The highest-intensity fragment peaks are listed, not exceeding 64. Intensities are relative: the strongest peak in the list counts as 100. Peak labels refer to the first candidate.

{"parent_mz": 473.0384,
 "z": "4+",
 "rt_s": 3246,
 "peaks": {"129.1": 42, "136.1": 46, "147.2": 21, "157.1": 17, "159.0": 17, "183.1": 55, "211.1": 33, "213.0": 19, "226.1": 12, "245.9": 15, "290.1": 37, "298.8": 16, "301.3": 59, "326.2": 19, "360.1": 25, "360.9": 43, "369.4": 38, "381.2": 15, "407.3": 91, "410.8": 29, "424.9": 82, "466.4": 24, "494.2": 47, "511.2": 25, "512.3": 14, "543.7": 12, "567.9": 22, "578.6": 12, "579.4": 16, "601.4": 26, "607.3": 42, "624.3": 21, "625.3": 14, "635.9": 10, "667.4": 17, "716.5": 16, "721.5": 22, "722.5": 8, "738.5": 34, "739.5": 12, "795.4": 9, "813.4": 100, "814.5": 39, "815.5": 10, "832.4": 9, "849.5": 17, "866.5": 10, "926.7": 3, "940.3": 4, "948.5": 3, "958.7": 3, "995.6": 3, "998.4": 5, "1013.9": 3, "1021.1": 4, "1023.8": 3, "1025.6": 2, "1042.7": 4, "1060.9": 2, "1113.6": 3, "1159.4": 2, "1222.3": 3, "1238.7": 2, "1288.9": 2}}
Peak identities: 147.2 is y1 +K, 245.9 is y2 +V, 360.1 is y3 +N, 601.4 is y5 +LK, 301.3 is y5^2+, 716.5 is y6 +D, 813.4 is y7 +P, 407.3 is y7^2+, 926.7 is y8 +L, 1023.8 is y9 +P, 511.2 is b4, 624.3 is b5 +I, 738.5 is b6 +N, 866.5 is b7 +Q, 129.1 is y1-H2O, 795.4 is y7-H2O, 381.2 is b3-NH3, 494.2 is b4-NH3, 607.3 is b5-NH3, 721.5 is b6-NH3, 849.5 is b7-NH3, 578.6 is b10-H2O^2+, 635.9 is b11-H2O^2+, 722.5 is b6-NH3 M+1, 739.5 is b6 M+1, 814.5 is y7 M+1
Likeliest peptide: QLRLINQPLPDLKNVK
Estimated confidence: near certain
Alternative assignments: none close
Chemical formula: C85H149N25O23
Mass error: -0.7 ppm
Share of listed intensity explained: 53%
Cleavages seen: 11 of 15
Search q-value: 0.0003
Protein's organism: Mus musculus
Residues the ladder does not order: Q1-L4, L12-K13

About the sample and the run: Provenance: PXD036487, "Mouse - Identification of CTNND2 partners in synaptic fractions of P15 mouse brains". The material is from Mus musculus. Digested with trypsin. Fragment spectra were generated by HCD and measured on Orbitrap Fusion. The fragment scans are low resolution (about ±0.5 m/z).